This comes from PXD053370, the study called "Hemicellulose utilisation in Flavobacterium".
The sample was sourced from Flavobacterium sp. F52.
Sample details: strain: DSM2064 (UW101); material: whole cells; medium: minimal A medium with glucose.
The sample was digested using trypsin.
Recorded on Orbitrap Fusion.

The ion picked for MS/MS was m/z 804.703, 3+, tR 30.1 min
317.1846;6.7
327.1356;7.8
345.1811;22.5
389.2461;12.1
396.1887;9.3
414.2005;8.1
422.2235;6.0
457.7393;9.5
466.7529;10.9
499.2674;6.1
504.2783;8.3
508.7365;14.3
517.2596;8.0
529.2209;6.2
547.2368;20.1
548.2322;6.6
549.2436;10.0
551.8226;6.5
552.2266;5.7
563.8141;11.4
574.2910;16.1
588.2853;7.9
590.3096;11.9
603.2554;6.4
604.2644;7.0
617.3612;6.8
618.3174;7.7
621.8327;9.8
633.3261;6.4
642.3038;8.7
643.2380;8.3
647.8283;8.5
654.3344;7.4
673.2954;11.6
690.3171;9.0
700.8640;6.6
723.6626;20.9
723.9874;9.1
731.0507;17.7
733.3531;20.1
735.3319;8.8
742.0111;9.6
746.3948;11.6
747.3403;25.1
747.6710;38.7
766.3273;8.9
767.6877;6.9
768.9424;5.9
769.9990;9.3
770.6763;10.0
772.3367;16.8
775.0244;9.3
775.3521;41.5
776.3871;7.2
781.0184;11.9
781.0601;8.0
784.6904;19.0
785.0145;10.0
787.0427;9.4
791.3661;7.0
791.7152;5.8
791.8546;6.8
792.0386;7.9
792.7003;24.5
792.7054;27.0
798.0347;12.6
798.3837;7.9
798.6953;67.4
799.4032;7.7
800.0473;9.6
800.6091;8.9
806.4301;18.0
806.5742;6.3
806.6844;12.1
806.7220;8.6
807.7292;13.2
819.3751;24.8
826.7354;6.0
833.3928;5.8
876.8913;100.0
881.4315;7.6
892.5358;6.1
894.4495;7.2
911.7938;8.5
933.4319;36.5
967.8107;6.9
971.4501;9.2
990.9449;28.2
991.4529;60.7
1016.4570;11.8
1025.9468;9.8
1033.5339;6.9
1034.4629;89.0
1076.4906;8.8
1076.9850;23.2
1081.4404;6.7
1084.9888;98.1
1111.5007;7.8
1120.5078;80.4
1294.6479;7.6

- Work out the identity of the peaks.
  345.1811: b4 | 389.2461: y3 | 414.2005: b5-H2O | 457.7393: y7-H2O²⁺ | 466.7529: y7²⁺ | 504.2783: y4 | 517.2596: y8²⁺ | 529.2209: b6-H2O | 547.2368: b6 | 549.2436: internal-FNTW | 574.2910: y9²⁺ | 617.3612: y5 | 642.3038: b7-H2O | 647.8283: y10²⁺ | 723.6626: y19³⁺ | 733.3531: y12²⁺ | 746.3948: y6 | 747.3403: y20³⁺ | 747.6710: y20³⁺+i | 775.3521: b8 | 781.0184: y21³⁺ | 798.6953: precursor-H2O³⁺ | 819.3751: y14²⁺ | 876.8913: y15²⁺ | 933.4319: y16²⁺ | 990.9449: y17²⁺ | 991.4529: y17²⁺+i | 1025.9468: y18-NH3²⁺ | 1033.5339: y8 | 1034.4629: y18²⁺ | 1076.4906: y19-NH3²⁺ | 1084.9888: y19²⁺ | 1111.5007: y20-H2O²⁺ | 1120.5078: y20²⁺ | 1294.6479: y10

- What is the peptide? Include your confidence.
  1. ATATSDLDGDGNFNTWEIDNKK (almost certain)